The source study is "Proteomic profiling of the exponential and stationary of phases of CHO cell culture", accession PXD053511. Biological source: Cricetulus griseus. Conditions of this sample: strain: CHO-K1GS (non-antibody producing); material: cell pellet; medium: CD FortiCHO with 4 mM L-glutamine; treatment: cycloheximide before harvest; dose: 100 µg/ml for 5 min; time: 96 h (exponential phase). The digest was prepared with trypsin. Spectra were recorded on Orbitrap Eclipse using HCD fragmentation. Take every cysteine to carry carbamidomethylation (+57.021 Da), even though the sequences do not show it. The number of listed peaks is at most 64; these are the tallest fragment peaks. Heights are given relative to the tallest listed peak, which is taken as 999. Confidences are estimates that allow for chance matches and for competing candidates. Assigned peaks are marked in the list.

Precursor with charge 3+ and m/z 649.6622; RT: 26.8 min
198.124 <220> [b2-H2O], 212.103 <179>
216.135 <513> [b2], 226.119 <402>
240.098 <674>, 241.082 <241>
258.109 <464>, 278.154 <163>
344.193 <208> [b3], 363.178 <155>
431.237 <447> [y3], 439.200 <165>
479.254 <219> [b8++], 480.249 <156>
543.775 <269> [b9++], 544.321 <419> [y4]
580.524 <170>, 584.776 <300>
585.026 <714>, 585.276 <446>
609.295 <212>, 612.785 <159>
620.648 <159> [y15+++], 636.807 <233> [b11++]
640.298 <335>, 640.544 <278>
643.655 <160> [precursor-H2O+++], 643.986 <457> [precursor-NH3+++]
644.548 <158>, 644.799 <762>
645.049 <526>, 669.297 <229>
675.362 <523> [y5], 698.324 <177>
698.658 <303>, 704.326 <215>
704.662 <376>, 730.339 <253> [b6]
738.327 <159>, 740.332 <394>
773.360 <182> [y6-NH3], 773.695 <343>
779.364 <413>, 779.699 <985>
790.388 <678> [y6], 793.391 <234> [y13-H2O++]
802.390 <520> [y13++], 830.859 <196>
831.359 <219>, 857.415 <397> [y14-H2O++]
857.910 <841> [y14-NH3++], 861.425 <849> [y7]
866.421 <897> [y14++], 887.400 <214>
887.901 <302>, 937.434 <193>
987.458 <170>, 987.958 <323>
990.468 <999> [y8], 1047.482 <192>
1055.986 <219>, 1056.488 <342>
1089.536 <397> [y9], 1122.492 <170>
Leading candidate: SKQEQEKVEADMIQQR
Certainty: very strong, 99%
Elemental formula: C79H135N25O30S | Calculated monoisotopic mass: 1945.9527 Da | Precursor error: +6.2 ppm | Matched intensity: 44% | Bond coverage: 11 of 15 | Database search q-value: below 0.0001 | From protein: Small ribosomal subunit protein uS5m (Mrps5, G3H025) | Organism: Cricetulus griseus | Stretches of unproven order: E4-E6, Q14-R16
Probably co-isolated: EQPQHTVIADHSQSASHMETTMK, 4+, precursor 649.05. Ions: b2 258.11, y2 278.15, y4 480.25, y5 609.30, y6 740.33, y10 1122.49